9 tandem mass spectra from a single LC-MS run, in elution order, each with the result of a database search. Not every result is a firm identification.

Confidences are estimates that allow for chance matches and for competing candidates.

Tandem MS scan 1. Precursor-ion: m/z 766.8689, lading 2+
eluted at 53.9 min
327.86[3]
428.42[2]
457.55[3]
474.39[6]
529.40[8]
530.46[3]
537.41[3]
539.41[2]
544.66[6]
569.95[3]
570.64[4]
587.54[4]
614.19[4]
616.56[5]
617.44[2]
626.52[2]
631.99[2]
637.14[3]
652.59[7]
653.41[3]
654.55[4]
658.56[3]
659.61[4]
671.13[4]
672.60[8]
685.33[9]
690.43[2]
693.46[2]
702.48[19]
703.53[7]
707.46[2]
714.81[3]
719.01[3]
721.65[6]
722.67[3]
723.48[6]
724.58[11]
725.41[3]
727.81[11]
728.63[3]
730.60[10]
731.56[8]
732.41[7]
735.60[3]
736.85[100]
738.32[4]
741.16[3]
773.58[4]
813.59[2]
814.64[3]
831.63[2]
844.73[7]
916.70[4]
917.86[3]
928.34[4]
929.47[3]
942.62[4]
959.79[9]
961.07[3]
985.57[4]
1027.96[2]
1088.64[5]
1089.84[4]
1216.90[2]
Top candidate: QTSQEDAADLQK[Carbamyl]R
P(correct): 85%
Assignments: {"702.48": "y5", "685.33": "y5-NH3", "959.79": "y8", "703.53": "y5 iso1", "474.39": "y3", "1088.64": "y9", "773.58": "y6", "942.62": "y8-NH3", "587.54": "y4"}

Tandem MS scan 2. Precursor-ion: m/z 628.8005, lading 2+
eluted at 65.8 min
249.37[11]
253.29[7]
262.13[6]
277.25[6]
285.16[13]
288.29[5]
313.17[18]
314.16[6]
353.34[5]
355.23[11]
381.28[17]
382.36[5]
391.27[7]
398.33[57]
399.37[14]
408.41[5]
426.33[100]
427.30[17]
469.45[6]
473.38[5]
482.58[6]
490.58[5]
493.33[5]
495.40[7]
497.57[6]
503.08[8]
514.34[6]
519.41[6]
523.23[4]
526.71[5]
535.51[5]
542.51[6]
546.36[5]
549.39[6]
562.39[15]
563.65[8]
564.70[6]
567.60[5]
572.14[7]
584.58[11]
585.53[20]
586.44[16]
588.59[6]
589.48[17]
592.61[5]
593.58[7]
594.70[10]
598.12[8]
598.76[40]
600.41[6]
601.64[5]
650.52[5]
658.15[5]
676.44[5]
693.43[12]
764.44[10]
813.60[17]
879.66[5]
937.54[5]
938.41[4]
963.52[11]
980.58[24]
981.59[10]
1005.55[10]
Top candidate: YLTDAMK[Carbamyl]ESR
P(correct): 90%
Assignments: {"980.58": "y8", "562.39": "y4", "693.43": "y5", "249.37": "a2", "963.52": "y8-NH3", "764.44": "y6", "981.59": "y8 iso1", "391.27": "y3", "262.13": "y2", "277.25": "b2", "546.36": "b5-H2O", "493.33": "b4", "676.44": "y5-NH3"}

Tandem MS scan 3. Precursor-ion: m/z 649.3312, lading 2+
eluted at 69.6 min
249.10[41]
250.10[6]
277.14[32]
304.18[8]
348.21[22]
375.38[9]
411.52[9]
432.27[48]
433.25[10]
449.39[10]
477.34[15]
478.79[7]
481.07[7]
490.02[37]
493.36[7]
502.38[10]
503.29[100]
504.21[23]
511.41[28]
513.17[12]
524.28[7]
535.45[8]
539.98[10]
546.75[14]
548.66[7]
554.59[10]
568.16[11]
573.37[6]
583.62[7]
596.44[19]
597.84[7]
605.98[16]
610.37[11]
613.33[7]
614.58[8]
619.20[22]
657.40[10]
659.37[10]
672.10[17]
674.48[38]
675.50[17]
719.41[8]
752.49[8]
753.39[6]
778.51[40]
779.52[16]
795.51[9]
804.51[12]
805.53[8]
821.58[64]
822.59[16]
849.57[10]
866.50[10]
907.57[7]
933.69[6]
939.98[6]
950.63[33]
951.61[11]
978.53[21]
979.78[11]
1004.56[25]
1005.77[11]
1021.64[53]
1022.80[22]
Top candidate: YLAEFK[Carbamyl]AGAER
P(correct): 90%
Assignments: {"503.29": "y5", "821.58": "y7", "1021.64": "y9", "432.27": "y4", "249.10": "a2", "778.51": "b6-NH3", "674.48": "y6", "950.63": "y8", "277.14": "b2", "511.41": "y9²⁺", "1004.56": "y9-NH3", "504.21": "y5 iso1", "348.21": "b3", "1022.80": "y9 iso1", "675.50": "y6 iso1", "779.52": "b6-NH3 iso1", "822.59": "y7 iso1", "477.34": "b4", "804.51": "y7-NH3", "568.16": "y10²⁺", "951.61": "y8 iso1", "849.57": "b7-NH3", "433.25": "y4 iso1", "657.40": "y6-NH3", "449.39": "a4", "866.50": "b7", "375.38": "y3", "795.51": "b6", "411.52": "y7²⁺", "805.53": "y7-NH3 iso1", "304.18": "y2"}

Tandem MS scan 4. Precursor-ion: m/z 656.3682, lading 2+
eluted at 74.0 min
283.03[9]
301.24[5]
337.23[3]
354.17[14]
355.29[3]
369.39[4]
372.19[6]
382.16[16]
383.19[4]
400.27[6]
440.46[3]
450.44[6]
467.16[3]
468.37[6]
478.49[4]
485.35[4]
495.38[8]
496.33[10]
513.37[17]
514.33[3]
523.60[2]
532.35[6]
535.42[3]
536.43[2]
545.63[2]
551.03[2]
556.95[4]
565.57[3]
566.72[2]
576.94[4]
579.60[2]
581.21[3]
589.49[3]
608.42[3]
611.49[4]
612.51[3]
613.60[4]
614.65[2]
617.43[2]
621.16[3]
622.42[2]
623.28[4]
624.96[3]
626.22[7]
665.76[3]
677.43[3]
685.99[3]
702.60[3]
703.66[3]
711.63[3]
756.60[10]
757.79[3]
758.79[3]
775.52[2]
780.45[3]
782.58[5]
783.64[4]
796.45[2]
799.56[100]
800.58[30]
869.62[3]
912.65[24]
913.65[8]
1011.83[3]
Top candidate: EGNVLPGIK[Carbamyl]VDK
P(correct): 30%
Close rivals: EGNVLPGIKVDK[Carbamyl] (confidence 10%)
The fragments leave the site open.
Assignments for the leading candidate: {"799.56": "y7", "800.58": "y7 iso1", "912.65": "y8", "513.37": "b5", "382.16": "b4-H2O", "496.33": "b5-NH3", "913.65": "y8 iso1", "495.38": "b5-H2O", "400.27": "b4", "372.19": "a4", "532.35": "y4", "301.24": "b3", "485.35": "a5", "780.45": "b8"}

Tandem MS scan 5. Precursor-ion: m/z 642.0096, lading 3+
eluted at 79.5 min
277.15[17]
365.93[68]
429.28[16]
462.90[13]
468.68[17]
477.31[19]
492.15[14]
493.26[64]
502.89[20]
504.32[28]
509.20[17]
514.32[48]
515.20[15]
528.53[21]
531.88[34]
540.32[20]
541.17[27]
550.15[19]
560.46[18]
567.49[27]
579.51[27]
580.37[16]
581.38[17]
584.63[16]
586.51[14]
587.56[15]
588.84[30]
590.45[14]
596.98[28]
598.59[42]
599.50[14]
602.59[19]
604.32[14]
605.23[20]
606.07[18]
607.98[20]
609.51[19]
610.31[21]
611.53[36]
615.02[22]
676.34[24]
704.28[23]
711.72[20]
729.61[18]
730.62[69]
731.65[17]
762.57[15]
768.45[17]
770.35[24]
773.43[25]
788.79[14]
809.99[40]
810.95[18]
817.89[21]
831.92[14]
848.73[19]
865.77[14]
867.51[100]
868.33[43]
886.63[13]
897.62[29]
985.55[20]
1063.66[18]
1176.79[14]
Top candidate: no confident match

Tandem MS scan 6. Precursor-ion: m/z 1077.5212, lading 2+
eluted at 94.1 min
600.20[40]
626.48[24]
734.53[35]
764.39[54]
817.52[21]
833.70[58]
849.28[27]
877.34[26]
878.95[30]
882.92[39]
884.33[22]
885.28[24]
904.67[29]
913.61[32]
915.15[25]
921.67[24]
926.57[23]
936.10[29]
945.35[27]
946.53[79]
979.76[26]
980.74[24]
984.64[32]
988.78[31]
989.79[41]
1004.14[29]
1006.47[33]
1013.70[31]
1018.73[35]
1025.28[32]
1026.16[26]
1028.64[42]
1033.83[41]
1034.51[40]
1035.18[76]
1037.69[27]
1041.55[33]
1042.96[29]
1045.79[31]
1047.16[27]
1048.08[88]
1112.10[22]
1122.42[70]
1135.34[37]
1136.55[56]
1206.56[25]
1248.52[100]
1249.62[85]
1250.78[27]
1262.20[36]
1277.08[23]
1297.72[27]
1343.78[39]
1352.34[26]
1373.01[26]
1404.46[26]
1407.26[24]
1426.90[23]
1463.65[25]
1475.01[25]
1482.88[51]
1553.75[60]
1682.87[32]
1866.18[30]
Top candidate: LQTQEASFLEELTETNSGR at M+1
P(correct): 90%
Assignments: {"1248.52": "y11", "1249.62": "y11 iso1", "1553.75": "y14", "764.39": "y7", "1482.88": "y13", "600.20": "b5", "1135.34": "y10", "1006.47": "y9", "1682.87": "y15", "877.34": "y8"}

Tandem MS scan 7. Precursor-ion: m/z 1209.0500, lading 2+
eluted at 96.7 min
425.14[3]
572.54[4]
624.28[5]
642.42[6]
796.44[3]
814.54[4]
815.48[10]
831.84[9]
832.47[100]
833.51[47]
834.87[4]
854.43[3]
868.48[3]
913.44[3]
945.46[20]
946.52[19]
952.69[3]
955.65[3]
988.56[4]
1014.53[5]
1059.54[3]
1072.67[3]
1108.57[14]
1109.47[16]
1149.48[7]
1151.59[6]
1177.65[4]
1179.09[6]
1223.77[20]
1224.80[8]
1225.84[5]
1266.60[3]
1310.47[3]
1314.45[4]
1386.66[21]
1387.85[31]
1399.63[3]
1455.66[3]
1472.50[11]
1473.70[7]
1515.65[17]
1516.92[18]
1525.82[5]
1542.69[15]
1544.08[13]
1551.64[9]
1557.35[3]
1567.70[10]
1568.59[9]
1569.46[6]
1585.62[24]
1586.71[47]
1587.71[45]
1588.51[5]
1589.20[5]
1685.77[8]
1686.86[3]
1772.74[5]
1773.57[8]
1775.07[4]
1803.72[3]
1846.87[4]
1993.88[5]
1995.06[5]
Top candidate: AK[Carbamyl]ESGESVAEYDYLPYFYSR
P(correct): 55%
Close rivals: [Carbamyl]-AKESGESVAEYDYLPYFYSR (confidence 30%)
The fragments leave the site open.
Assignments for the leading candidate: {"832.47": "y6", "833.51": "y6 iso1", "1586.71": "y12", "1587.71": "y12 iso1", "1585.62": "b14", "1386.66": "y10", "945.46": "y7", "1515.65": "y11", "1108.57": "y8", "1472.50": "b13", "1567.70": "b14-H2O", "815.48": "y6-NH3", "1568.59": "b14-H2O iso1", "1685.77": "y13", "1772.74": "y14", "1455.66": "b13-NH3", "425.14": "y3", "1686.86": "y13 iso1"}

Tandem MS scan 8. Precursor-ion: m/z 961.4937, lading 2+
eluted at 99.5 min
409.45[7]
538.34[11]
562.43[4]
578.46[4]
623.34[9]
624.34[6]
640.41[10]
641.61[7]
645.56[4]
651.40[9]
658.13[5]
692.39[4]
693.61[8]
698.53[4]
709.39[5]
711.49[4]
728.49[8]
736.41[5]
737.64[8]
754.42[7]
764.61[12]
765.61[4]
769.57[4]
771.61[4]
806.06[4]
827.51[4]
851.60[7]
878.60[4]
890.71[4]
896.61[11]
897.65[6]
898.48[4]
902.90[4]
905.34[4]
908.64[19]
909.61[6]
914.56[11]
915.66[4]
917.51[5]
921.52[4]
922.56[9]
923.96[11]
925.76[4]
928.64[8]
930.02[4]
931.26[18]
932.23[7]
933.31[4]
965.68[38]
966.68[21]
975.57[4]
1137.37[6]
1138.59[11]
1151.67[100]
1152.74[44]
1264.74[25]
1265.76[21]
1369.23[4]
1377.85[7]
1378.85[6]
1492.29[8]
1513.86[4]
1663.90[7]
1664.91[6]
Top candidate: [Carbamyl]-SKGDNLLWGGSLIEYAR
P(correct): 80%
Close rivals: SK[Carbamyl]GDNLLWGGSLIEYAR (confidence 5%)
The fragments leave the site open.
Assignments for the leading candidate: {"1151.67": "y10", "1152.74": "y10 iso1", "965.68": "y9", "1264.74": "y11", "966.68": "y9 iso1", "1265.76": "y11 iso1", "908.64": "y8", "764.61": "y6", "896.61": "y16²⁺", "538.34": "y4", "640.41": "b6-H2O", "651.40": "y5", "1377.85": "y12", "1663.90": "y15", "851.60": "y7", "754.42": "b7-NH3", "409.45": "y3", "1664.91": "y15 iso1", "909.61": "y8 iso1", "1378.85": "y12 iso1", "771.61": "b7", "765.61": "y6 iso1", "890.71": "y8-H2O", "1513.86": "b14"}

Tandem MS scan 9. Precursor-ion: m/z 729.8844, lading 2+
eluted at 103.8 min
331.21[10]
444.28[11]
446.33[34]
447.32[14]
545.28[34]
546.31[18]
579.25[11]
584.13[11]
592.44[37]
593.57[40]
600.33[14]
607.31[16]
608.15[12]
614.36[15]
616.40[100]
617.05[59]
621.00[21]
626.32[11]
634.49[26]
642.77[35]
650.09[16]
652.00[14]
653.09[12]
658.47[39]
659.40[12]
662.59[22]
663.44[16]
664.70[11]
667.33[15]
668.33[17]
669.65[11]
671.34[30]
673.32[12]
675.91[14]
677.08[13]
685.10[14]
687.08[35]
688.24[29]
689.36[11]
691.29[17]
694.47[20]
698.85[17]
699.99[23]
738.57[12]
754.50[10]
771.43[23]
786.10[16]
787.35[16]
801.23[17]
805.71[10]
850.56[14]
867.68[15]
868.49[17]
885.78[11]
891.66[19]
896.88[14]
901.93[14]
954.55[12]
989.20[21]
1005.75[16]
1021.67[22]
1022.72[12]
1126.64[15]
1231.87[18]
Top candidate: GVPSLNWLSK[Carbamyl]DTV
P(correct): 85%
Assignments: {"592.44": "y5", "446.33": "y7²⁺", "671.34": "b12²⁺", "652.00": "y11²⁺", "954.55": "b9", "754.50": "b7"}

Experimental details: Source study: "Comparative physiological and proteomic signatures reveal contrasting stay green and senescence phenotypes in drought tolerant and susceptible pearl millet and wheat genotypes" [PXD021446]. The study's record names Triticum aestivum and [Pennisetum] glaucum subsp. monodii. Experimental condition: extract: total protein, SDS-PAGE pre-fractionated, in-gel tryptic digest. Proteolysis was carried out with trypsin. Note that the data were acquired on LTQ Orbitrap Elite with CID fragmentation. Fragment m/z values are accurate only to about 0.5.